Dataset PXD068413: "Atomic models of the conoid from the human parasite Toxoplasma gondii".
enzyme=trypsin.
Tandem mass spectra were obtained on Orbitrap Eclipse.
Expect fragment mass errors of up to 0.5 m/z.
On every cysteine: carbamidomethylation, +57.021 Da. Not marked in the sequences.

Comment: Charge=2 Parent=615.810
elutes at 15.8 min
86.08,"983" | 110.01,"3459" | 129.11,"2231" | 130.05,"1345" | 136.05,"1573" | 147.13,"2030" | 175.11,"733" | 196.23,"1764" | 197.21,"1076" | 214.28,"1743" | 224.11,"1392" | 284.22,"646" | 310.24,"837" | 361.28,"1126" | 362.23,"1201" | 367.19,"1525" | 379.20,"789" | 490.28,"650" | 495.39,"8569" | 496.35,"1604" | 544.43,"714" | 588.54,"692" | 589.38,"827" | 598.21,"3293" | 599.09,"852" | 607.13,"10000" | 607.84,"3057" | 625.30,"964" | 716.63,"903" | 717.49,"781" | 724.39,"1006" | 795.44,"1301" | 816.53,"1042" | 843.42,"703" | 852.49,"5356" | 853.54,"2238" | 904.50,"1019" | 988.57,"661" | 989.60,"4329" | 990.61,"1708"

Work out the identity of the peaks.
147.13: y1 +K
310.24: y2 +Y
367.19: y3 +G
625.30: y5 +EE
724.39: y6 +V
795.44: y7 +A
852.49: y8 +G
989.60: y9 +H
495.39: y9²⁺
379.20: b3 +QLH
129.11: y1-H2O
224.11: b2-H2O
361.28: b3-H2O
362.23: b3-NH3
490.28: b5-NH3
588.54: b6-H2O
589.38: b6-NH3
904.50: b9-NH3
214.28: a2
607.13: precursor-H2O²⁺
86.08: L/I immonium
110.01: H immonium
136.05: Y immonium
853.54: y8 isotope
990.61: y9 isotope

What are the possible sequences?
QLHGAVEEGYK (confidence 99%)

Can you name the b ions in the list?
b3.

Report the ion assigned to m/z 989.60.
m/z 989.60 is assigned as y9, that is, the last 9 residues (HGAVEEGYK), charge 1+.

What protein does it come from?
Uncharacterized protein (TGME49_225690, S8G5U5), residues 1458 to 1468.